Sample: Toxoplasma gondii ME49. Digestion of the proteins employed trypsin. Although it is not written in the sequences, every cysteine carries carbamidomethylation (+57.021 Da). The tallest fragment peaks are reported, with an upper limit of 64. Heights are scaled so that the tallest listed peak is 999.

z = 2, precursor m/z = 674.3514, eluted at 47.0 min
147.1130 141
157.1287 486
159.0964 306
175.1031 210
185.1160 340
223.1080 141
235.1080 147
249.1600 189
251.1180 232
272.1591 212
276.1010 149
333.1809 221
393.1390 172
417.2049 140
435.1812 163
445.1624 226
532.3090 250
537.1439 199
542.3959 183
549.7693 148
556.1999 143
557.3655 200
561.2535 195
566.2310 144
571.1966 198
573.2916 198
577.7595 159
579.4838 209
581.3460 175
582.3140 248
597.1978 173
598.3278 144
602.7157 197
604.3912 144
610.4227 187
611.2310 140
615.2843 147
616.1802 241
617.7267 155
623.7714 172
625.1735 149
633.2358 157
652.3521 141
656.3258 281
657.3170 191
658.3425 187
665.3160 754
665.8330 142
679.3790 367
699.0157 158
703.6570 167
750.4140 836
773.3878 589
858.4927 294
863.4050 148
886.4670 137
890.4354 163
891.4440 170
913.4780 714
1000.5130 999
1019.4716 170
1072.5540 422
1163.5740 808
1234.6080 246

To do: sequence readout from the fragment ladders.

Neutral precursor mass: 1346.688 Da, from m/z 674.3514 at charge 2+.

y series, read from the C-terminus, starting from water plus a proton (19.018):
y1 147.1130: +128.0952 = K
y? 532.3090: +385.1960 = unidentified residues
y? 679.3790: +147.0700 = F
y? 750.4140: +71.0350 = A
y? 913.4780: +163.0640 = Y
y? 1000.5130: +87.0350 = S
y? 1163.5740: +163.0610 = Y
y? 1234.6080: +71.0340 = A
From the final y ion to the full peptide (MH+): 113.09 = L/I

From these steps alone: LAYSYAF(385.1960 Da)K. Any L could be I.

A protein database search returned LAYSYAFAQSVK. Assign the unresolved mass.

385.1960 = AQSV (calculated 385.196)
Calculated mass 1346.687 Da; observed 1346.688 Da.

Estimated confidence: high, 99%
Labelled peaks:
147.1130 y1
532.3090 y5
679.3790 y6
750.4140 y7
913.4780 y8
1000.5130 y9
1163.5740 y10
1234.6080 y11
665.8330 parent-17^2+